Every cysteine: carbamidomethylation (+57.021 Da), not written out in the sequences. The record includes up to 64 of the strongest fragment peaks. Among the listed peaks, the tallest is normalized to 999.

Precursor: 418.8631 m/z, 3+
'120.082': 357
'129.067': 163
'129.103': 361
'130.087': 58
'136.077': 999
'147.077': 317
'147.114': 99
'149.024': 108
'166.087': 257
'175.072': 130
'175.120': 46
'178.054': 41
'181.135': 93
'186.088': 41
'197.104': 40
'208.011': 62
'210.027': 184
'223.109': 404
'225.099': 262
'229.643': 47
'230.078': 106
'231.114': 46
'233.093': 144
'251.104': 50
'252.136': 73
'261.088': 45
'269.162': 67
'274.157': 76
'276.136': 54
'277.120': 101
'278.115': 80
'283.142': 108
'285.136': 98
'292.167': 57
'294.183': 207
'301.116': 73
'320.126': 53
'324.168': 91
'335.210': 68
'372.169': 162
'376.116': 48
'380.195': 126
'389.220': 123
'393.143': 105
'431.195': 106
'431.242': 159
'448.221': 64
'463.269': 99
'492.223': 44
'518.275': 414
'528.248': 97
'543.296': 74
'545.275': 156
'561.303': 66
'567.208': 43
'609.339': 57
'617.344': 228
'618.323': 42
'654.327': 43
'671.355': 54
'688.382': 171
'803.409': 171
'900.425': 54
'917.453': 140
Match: SSYNDAVSHFK, firm
Monoisotopic mass: 1253.5677 Da | Bond coverage: 9 of 10 | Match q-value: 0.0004 | Order taken from the database: none
Peak assignments:
120.082  Imm-F
129.103  y1-H2O
130.087  y1-NH3
136.077  Imm-Y
147.077  a2
147.114  y1
175.072  b2
197.104  SH-CO internal
223.109  SY-CO internal
225.099  SH internal
230.078  ND internal
233.093  SY-H2O internal
251.104  SY internal
278.115  YN internal
285.136  HF internal
294.183  y2
301.116  NDA internal
320.126  b3-H2O
324.168  VSH internal
372.169  SHF internal
393.143  YND internal
431.242  y3
518.275  y4
567.208  b5
617.344  y5
671.355  y6-NH3
688.382  y6
803.409  y7
900.425  y8-NH3
917.453  y8

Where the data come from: Sampled organism(s): Candidatus Kuenenia stuttgartensis. Recorded for this sample: run type: fraction series; strain: CSTR1; material: cell extract; extract: size exclusion fraction F4 (0.5 mL); fraction: F4. Protease for the digest: trypsin. These are HCD spectra acquired on Orbitrap Fusion.